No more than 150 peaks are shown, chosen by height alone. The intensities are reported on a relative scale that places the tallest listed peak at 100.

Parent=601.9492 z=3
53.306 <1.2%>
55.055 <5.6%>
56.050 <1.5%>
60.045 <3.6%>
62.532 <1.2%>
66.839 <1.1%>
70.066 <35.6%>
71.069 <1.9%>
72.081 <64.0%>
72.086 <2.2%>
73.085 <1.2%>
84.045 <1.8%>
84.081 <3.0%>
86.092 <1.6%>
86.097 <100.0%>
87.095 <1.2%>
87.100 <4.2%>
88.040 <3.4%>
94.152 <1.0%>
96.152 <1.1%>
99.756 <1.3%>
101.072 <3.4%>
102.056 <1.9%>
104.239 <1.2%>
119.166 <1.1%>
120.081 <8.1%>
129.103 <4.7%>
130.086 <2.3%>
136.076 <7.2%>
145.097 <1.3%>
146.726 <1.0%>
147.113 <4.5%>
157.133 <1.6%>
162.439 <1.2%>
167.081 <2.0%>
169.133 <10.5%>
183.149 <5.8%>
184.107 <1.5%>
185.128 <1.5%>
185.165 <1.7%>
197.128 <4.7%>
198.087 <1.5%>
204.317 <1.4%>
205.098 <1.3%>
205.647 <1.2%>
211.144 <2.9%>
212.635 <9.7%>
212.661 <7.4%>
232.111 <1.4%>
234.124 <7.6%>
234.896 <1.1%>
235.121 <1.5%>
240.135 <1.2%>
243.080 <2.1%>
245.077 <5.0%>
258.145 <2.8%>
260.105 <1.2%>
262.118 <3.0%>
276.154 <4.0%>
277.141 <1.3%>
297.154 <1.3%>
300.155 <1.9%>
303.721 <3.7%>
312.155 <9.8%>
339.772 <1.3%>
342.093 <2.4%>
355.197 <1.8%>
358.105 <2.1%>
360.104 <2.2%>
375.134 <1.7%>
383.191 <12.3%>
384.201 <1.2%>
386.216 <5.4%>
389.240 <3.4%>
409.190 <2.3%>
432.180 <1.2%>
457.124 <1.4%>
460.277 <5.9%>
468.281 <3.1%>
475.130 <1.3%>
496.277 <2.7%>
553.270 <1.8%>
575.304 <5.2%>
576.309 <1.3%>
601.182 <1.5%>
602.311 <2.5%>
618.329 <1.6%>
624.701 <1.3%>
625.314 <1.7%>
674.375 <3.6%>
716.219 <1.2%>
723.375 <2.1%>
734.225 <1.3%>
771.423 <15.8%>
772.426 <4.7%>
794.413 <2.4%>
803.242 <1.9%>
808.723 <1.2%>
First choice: QMDEDDSVLPVDALEK, secure
Modifications: none; Mass error: +0.8 ppm; Cleavages seen: 10 of 15; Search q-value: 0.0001; Source protein: DNA-directed RNA polymerase subunit beta (rpoB, A0A3F3HHE0); Residues: 1154-1169; Taxon: Fructobacillus tropaeoli; Observed mass: 1802.826 Da; Residues the ladder does not order: Q1-M2, E4-D6, S7-L9
Fragment assignments: 86.097 = imm(L/I) | 72.081 = imm(V) | 70.066 = imm(P) | 771.423 = y7+ | 383.191 = internal-PVDA | 169.133 = internal-PV-CO | 312.155 = internal-PVD | 460.277 = y4+ | 183.149 = internal-LP-CO | 386.216 = y7++ | 575.304 = y5+ | 245.077 = internal-DE | 197.128 = internal-PV | 772.426 = y7+ M+1 | 129.103 = y1-H2O+ | 147.113 = y1+ | 87.100 = imm(L/I) M+1 | 276.154 = y2+ | 674.375 = y6+ | 60.045 = imm(S) | 389.240 = y3+ | 101.072 = a1+ | 88.040 = imm(D) | 84.081 = imm(K-NH3) | 211.144 = internal-LP | 258.145 = y2-H2O+ | 496.277 = internal-PVDAL | 342.093 = internal-DED-H2O | 130.086 = y1-NH3+ | 360.104 = internal-DED | 358.105 = b3-NH3+ | 243.080 = b2-NH3+ | 803.242 = b7-H2O+ | 71.069 = imm(P) M+1 | 102.056 = imm(E) | 300.155 = internal-DAL | 84.045 = imm(E-H2O) | 375.134 = b3+ | 157.133 = internal-AL-CO | 185.128 = internal-AL | 232.111 = a2+ | 734.225 = b6+ | 475.130 = internal-DEDD | 576.309 = y5+ M+1 | 73.085 = imm(V) M+1 | 716.219 = b6-H2O+ | 260.105 = b2+
Apparently also in the isolation window: NFFAGLGYSAR (2+, m/z 601.80): 262.118 = b2+ | 409.190 = b3+ | 553.270 = y5+ | 723.375 = y7+ | 794.413 = y8+

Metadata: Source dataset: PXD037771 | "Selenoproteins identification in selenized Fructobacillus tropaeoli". Sample source (organism): Fructobacillus tropaeoli. Recorded for this sample: strain: CRL 2034; material: cell-free extract; medium: MRSf; time: 24 h growth; extract: size-exclusion chromatography selenium peak fraction, trypsin digest. Digestion: trypsin. Spectra were acquired by HCD fragmentation; the instrument was Q Exactive HF.